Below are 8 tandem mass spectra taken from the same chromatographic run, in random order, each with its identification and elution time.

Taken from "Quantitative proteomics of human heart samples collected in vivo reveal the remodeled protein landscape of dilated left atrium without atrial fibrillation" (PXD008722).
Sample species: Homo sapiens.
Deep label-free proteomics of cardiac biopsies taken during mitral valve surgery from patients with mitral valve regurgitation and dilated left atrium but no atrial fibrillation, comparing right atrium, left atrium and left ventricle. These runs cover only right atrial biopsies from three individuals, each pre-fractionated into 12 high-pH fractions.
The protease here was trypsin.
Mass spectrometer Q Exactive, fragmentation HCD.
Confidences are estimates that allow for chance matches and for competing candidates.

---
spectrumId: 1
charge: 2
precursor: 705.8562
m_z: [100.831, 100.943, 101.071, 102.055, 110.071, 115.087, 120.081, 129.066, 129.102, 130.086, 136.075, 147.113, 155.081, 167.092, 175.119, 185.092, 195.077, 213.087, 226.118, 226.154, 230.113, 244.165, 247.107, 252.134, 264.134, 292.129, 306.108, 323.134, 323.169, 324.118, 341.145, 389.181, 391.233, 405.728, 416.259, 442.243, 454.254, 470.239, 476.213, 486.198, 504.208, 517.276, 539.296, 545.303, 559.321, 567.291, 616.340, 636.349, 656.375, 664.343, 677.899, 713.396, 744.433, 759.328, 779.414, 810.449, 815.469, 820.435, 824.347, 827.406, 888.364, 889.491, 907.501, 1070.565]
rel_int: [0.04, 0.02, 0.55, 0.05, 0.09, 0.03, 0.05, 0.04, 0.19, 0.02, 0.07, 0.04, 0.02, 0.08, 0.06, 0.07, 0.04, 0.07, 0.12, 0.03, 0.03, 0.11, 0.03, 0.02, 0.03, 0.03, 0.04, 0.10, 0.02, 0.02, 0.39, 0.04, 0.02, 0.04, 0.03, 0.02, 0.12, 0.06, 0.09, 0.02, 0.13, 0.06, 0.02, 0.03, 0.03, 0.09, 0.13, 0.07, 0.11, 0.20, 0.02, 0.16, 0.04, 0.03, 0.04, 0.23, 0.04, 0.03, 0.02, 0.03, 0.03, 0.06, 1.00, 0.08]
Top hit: DPQYPPGPPAFPK, secure
Peak annotations:
  147.113 y1
  244.165 y2
  391.233 y3
  559.321 y5
  656.375 y6
  713.396 y7
  810.449 y8
  405.728 y8++
  907.501 y9
  454.254 y9++
  1070.565 y10
  213.087 b2
  341.145 b3
  504.208 b4
  129.102 y1-H2O
  130.086 y1-NH3
  226.154 y2-H2O
  195.077 b2-H2O
  323.134 b3-H2O
  324.118 b3-NH3
  486.198 b4-H2O
  185.092 a2
  476.213 a4
  155.081 internal PG
  226.118 internal PQ
  252.134 internal PPG
  264.134 internal QY-CO
  292.129 internal QY
  323.169 internal GPPA
  389.181 internal PQY
  517.276 internal PPGPPA
  567.291 internal PGPPAF
  101.071 imm(Q)
  120.081 imm(F)
  136.075 imm(Y)
tR = 40.1 min

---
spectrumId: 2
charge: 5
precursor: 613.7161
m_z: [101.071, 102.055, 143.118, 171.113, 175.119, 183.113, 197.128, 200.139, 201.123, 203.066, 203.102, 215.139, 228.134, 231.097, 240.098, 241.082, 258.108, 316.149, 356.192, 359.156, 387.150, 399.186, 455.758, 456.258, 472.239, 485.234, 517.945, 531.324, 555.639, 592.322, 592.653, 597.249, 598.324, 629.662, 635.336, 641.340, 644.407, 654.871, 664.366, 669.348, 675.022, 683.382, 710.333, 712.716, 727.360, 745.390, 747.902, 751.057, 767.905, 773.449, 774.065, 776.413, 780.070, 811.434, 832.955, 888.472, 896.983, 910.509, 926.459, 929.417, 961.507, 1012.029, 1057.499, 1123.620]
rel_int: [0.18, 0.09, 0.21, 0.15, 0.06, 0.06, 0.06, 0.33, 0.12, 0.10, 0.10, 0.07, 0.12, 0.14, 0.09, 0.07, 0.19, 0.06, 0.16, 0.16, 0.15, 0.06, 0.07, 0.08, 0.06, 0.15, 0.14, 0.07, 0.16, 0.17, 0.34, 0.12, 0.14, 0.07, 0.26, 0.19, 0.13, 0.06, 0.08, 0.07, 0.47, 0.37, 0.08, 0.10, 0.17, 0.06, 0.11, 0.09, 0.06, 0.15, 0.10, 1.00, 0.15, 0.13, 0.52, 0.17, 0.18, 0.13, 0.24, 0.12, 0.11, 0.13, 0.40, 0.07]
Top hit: NLQEEISDLTEQLGEGGKNVHELEKVR, secure
Peak annotations:
  175.119 y1
  531.324 y4
  644.407 y5
  773.449 y6
  910.509 y7
  455.758 y7++
  1123.620 y9
  654.871 y11++
  683.382 y12++
  747.902 y13++
  776.413 y14++
  517.945 y14+++
  832.955 y15++
  555.639 y15+++
  896.983 y16++
  598.324 y16+++
  961.507 y17++
  641.340 y17+++
  1012.029 y18++
  675.022 y18+++
  712.716 y19+++
  751.057 y20+++
  780.070 y21+++
  228.134 b2
  356.192 b3
  485.234 b4
  727.360 b6
  929.417 b8
  767.905 y14-NH3++
  888.472 y16-NH3++
  597.249 b5-NH3
  710.333 b6-NH3
  200.139 a2
  143.118 internal LG-CO
  171.113 internal LG
  183.113 internal IS-H2O
  197.128 internal LT-H2O
  201.123 internal IS
  203.066 internal SD
  203.102 internal TE-CO
  215.139 internal LT
  231.097 internal TE
  240.098 internal QE-H2O
  258.108 internal QE
  316.149 internal ISD
  359.156 internal TEQ
  387.150 internal QEE
  472.239 internal LTEQ
  101.071 imm(Q)
  102.055 imm(E)
  456.258 y7++ M+1
tR = 53.7 min

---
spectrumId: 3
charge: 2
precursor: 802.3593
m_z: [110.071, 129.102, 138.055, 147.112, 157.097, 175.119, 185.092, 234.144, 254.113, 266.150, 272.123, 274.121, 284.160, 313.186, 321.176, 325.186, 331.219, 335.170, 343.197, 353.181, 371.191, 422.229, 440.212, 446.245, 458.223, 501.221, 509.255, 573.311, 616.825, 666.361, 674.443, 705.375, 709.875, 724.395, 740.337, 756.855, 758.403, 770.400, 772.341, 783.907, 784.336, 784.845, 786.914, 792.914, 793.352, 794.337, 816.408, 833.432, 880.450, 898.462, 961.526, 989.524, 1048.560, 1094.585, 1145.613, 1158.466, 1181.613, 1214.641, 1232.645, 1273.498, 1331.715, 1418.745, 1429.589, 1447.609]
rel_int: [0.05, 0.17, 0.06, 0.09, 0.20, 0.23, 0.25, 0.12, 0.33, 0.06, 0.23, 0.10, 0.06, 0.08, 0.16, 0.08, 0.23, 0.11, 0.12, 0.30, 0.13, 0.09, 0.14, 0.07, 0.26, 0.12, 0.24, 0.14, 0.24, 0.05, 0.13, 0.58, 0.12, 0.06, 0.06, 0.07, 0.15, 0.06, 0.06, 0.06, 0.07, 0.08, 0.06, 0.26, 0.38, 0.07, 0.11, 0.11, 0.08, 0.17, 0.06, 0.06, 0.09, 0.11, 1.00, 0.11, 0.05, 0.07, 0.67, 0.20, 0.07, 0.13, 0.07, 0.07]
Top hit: LC[Carbamidomethyl]LSEHSSEDDRR, secure
Peak annotations:
  175.119 y1
  331.219 y2
  446.245 y3
  501.221 y8++
  274.121 b2
  740.337 b6
  1158.466 b10
  1273.498 b11
  1429.589 b12
  793.352 prec-H2O++
  110.071 imm(H)
tR = 11.9 min

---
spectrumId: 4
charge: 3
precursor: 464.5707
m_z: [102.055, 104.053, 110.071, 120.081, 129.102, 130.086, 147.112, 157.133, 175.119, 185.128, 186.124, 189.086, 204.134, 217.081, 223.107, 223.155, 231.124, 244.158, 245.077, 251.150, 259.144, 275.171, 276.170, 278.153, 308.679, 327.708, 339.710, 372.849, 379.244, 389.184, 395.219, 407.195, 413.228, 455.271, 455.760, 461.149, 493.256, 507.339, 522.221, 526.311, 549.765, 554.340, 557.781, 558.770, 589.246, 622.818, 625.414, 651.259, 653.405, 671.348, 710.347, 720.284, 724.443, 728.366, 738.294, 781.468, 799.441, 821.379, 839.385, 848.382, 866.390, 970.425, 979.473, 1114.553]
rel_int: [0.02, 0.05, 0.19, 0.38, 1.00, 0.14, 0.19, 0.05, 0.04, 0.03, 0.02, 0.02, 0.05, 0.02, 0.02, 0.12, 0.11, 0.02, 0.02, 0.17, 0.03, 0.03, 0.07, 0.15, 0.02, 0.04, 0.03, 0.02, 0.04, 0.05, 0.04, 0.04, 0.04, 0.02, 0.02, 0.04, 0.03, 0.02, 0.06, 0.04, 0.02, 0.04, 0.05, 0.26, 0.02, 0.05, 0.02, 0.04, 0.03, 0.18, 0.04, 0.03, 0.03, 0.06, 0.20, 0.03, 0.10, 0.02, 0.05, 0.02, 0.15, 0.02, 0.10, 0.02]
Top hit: FKHLKSEDEMK, secure
Peak annotations:
  147.112 y1
  278.153 y2
  407.195 y3
  522.221 y4
  651.259 y5
  738.294 y6
  866.390 y7
  979.473 y8
  558.770 y9++
  372.849 y9+++
  622.818 y10++
  276.170 b2
  413.228 b3
  526.311 b4
  327.708 b5++
  493.256 b8++
  1114.553 b9
  557.781 b9++
  129.102 y1-H2O
  130.086 y1-NH3
  389.184 y3-H2O
  720.284 y6-H2O
  848.382 y7-H2O
  549.765 y9-H2O++
  259.144 b2-NH3
  395.219 b3-H2O
  189.086 internal SE-CO
  217.081 internal SE
  223.155 internal HL-CO
  245.077 internal ED
  251.150 internal HL
  379.244 internal KHL
  461.149 internal SEDE
  507.339 internal KHLK
  102.055 imm(E)
  104.053 imm(M)
  110.071 imm(H)
  120.081 imm(F)
tR = 8.6 min

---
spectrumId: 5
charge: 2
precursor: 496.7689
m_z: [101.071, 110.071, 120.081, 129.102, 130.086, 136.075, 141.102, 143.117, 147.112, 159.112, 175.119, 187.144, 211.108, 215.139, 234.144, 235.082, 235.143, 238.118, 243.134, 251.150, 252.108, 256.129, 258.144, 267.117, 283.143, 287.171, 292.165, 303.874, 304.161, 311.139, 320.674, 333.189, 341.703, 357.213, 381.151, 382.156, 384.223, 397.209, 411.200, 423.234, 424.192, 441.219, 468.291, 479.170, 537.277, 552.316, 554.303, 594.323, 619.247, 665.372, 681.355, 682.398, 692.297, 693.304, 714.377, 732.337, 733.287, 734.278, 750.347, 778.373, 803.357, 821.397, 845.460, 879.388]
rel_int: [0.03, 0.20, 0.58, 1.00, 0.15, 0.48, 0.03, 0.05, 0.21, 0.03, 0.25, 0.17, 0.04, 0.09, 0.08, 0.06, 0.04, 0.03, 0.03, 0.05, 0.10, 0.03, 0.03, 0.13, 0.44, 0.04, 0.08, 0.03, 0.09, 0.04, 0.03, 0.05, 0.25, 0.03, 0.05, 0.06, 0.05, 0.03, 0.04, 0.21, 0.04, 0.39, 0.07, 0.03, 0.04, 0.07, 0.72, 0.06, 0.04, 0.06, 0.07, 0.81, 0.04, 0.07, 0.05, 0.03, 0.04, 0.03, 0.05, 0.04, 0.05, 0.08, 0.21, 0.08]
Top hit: FYKLHER, secure
Peak annotations:
  175.119 y1
  304.161 y2
  441.219 y3
  554.303 y4
  682.398 y5
  341.703 y5++
  845.460 y6
  423.234 y6++
  311.139 b2
  552.316 b4
  424.192 y3-NH3
  537.277 y4-NH3
  665.372 y5-NH3
  333.189 y5-NH3++
  283.143 a2
  251.150 internal LH
  292.165 internal YK
  110.071 imm(H)
  120.081 imm(F)
  136.075 imm(Y)
tR = 10.8 min

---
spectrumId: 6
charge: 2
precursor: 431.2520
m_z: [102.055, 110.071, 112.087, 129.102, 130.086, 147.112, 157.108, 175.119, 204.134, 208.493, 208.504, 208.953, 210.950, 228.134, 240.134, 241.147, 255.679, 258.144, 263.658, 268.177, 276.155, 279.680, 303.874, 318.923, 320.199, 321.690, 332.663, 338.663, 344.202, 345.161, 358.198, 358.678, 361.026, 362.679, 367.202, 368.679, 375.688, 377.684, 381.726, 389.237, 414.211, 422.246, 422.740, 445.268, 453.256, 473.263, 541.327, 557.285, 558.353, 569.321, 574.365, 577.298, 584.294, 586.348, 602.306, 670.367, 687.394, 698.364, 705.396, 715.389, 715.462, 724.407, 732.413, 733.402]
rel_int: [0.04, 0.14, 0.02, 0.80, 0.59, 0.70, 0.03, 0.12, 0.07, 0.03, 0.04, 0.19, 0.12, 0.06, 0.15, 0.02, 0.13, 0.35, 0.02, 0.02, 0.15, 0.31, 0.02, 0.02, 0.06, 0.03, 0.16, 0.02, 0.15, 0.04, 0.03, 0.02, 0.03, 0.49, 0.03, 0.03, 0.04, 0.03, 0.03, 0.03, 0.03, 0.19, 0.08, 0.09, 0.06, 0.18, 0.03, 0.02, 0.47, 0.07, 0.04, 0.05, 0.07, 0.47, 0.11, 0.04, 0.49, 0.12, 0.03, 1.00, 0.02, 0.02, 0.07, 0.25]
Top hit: RKGMLEK, secure
Peak annotations:
  147.112 y1
  276.155 y2
  389.237 y3
  577.298 y5
  705.396 y6
  473.263 b4
  586.348 b5
  715.389 b6
  358.198 b6++
  129.102 y1-H2O
  130.086 y1-NH3
  258.144 y2-H2O
  268.177 b2-NH3
  569.321 b5-NH3
  698.364 b6-NH3
  445.268 a4
  558.353 a5
  687.394 a6
  422.246 prec-H2O++
  422.740 prec-NH3++
  102.055 imm(E)
  112.087 imm(R-NH3)
tR = 1.8 min

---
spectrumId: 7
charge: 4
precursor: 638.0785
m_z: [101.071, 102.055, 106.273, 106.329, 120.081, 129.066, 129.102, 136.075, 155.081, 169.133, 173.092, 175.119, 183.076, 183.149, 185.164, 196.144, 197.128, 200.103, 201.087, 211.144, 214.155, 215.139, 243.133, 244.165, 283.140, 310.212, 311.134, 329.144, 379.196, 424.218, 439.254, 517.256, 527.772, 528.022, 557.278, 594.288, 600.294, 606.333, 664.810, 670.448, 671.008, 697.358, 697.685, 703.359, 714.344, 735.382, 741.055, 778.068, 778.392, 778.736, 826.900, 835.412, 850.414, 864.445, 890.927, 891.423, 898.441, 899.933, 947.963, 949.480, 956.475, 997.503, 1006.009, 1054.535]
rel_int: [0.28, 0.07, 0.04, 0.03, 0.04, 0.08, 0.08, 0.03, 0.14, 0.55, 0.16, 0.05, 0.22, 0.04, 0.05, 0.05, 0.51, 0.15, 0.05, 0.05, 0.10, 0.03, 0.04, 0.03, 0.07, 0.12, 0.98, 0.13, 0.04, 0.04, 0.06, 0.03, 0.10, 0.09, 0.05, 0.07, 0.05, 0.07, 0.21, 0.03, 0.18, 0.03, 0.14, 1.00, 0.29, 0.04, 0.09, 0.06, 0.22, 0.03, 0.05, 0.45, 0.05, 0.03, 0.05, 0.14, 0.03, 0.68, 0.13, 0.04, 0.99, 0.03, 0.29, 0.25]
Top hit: EAQLPVIENKVC[Carbamidomethyl]NRYEFLNGR, secure
Peak annotations:
  175.119 y1
  606.333 y5
  735.382 y6
  898.441 y7
  1054.535 y8
  527.772 y8++
  664.810 y10++
  714.344 y11++
  778.392 y12++
  835.412 y13++
  557.278 y13+++
  899.933 y14++
  600.294 y14+++
  956.475 y15++
  1006.009 y16++
  671.008 y16+++
  703.359 y17+++
  741.055 y18+++
  201.087 b2
  329.144 b3
  697.685 b17+++
  826.900 y13-NH3++
  890.927 y14-H2O++
  891.423 y14-NH3++
  947.963 y15-NH3++
  997.503 y16-NH3++
  183.076 b2-H2O
  311.134 b3-H2O
  424.218 b4-H2O
  102.055 a1
  173.092 a2
  169.133 internal PV-CO
  183.149 internal LP-CO
  197.128 internal PV
  200.103 internal AQ
  211.144 internal LP
  215.139 internal IE-CO
  243.133 internal IE
  310.212 internal LPV
  439.254 internal PVIE
  101.071 imm(Q)
  120.081 imm(F)
  136.075 imm(Y)
tR = 44.4 min

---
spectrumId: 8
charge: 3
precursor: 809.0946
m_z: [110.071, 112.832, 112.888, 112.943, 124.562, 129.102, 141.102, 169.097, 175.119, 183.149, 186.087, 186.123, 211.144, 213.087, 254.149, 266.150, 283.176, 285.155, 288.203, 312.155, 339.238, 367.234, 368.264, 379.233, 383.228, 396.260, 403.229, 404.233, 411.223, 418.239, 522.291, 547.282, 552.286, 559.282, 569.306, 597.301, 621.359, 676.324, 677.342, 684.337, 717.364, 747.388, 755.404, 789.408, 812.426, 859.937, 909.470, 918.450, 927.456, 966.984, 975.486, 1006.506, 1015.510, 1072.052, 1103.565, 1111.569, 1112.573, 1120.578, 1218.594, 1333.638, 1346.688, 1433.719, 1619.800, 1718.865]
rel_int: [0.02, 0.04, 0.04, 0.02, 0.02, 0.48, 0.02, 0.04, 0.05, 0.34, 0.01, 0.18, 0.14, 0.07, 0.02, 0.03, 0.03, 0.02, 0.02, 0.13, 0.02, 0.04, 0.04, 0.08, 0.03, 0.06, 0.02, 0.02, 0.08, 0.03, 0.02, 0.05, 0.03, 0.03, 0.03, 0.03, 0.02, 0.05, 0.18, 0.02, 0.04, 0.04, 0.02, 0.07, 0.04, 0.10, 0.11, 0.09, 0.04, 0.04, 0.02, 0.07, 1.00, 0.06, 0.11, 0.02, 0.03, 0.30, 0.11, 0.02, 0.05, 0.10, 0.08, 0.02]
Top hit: GKPIPDVVWSKDGKELEETAAR, secure
Peak annotations:
  175.119 y1
  418.239 y4
  547.282 y5
  676.324 y6
  789.408 y7
  918.450 y8
  1103.565 y10
  552.286 y10++
  1218.594 y11
  1346.688 y12
  1433.719 y13
  717.364 y13++
  1619.800 y14
  1718.865 y15
  859.937 y15++
  909.470 y16++
  966.984 y17++
  1015.510 y18++
  1072.052 y19++
  1120.578 y20++
  747.388 y20+++
  186.123 b2
  283.176 b3
  396.260 b4
  1006.506 y18-H2O++
  1111.569 y20-H2O++
  169.097 b2-NH3
  266.150 b3-NH3
  379.233 b4-NH3
  368.264 a4
  183.149 internal PI-CO
  211.144 internal PI
  213.087 internal PD
  312.155 internal PDV
  339.238 internal KPI
  411.223 internal PDVV
  522.291 internal PIPDV
  597.301 internal PDVVW
  621.359 internal PIPDVV
  684.337 internal PDVVWS
tR = 37.1 min